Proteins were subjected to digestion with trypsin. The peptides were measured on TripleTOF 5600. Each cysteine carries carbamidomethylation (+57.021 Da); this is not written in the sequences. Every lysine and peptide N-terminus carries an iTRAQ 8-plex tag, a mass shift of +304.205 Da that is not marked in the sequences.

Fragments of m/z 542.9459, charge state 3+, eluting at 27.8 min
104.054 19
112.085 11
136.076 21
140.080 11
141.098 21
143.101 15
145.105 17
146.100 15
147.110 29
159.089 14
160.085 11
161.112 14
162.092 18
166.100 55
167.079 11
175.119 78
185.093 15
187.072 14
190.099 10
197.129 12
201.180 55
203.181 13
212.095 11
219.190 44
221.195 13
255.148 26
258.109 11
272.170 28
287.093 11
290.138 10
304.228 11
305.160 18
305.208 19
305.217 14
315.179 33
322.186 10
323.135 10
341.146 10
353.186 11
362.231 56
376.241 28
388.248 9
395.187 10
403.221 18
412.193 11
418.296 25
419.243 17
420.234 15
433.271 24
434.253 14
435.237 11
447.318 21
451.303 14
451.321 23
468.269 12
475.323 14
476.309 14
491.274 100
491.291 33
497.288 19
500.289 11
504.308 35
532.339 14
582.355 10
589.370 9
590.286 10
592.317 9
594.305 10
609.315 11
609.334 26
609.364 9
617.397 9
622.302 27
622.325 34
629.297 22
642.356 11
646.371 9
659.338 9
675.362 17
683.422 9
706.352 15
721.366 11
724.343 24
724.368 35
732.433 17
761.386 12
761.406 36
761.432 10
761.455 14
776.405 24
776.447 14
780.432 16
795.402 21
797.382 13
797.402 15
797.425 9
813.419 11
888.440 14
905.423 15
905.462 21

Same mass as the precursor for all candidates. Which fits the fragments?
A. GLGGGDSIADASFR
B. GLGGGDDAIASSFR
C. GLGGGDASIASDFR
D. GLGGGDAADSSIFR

D; GLGGGDAADSSIFR. The counts of b and y ions that match are 8 for A, 8 for B, 9 for C and 11 for D.

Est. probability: 90%
Peak annotations: 175.119: y1, 322.186: y2, 609.334: y5, 724.368: y6, 795.402: y7, 362.231: b1, 475.323: b2, 532.339: b3, 589.370: b4, 646.371: b5, 761.406: b6, 305.160: y2-NH3, 592.317: y5-NH3, 706.352: y6-H2O, 447.318: a2